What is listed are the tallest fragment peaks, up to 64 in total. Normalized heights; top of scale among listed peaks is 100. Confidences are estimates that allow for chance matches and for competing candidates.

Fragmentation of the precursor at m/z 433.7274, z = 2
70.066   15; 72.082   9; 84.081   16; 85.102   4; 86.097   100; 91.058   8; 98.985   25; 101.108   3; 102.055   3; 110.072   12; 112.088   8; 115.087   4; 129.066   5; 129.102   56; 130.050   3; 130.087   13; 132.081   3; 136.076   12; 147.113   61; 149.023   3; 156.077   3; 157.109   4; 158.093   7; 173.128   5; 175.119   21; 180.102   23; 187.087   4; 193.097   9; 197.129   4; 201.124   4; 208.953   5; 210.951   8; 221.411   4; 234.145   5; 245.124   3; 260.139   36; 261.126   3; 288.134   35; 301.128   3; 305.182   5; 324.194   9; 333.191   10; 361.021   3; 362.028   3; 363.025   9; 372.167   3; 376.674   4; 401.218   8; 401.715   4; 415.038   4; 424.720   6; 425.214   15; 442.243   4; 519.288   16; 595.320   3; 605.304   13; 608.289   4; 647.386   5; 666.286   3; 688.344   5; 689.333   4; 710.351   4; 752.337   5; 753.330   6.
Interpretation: RDAYVSR
Certainty: high
Runners-up: RDAVYSR (very low)
The order of two neighbouring residues is in doubt.
Elemental formula: C36H59N13O12; Theoretical neutral mass: 865.4406 Da; Precursor mass error: -0.4 ppm; Explained intensity: 15%; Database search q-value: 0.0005
Labelled peaks (top candidate):
70.066   15 ?; 72.082   9 V immonium; 84.081   16 ?; 85.102   4 ?; 86.097   100 ?; 91.058   8 ?; 98.985   25 ?; 101.108   3 ?; 102.055   3 ?; 110.072   12 ?; 112.088   8 R-NH3 immonium; 115.087   4 ?; 129.066   5 ?; 129.102   56 ?; 130.050   3 ?; 130.087   13 ?; 132.081   3 ?; 136.076   12 Y immonium; 147.113   61 ?; 149.023   3 ?; 156.077   3 ?; 157.109   4 y1-H2O+; 158.093   7 y1-NH3+; 173.128   5 ?; 175.119   21 y1+; 180.102   23 ?; 187.087   4 ?; 193.097   9 ?; 197.129   4 ?; 201.124   4 ?; 208.953   5 ?; 210.951   8 ?; 221.411   4 ?; 234.145   5 ?; 245.124   3 y2-NH3+; 260.139   36 ?; 261.126   3 ?; 288.134   35 ?; 301.128   3 ?; 305.182   5 ?; 324.194   9 ?; 333.191   10 ?; 361.021   3 ?; 362.028   3 ?; 363.025   9 ?; 372.167   3 ?; 376.674   4 ?; 401.218   8 ?; 401.715   4 ?; 415.038   4 ?; 424.720   6 precursor-H2O++; 425.214   15 precursor-NH3++; 442.243   4 ?; 519.288   16 ?; 595.320   3 y5+; 605.304   13 b5+; 608.289   4 ?; 647.386   5 ?; 666.286   3 ?; 688.344   5 ?; 689.333   4 ?; 710.351   4 y6+; 752.337   5 ?; 753.330   6 ?.

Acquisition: Organism: Homo sapiens. Sample conditions: strain: HEK293; material: cell lysate; extract: GFP-Trap affinity pull-down. Proteolysis: trypsin. Precursors were fragmented using HCD; instrument: Q Exactive HF-X.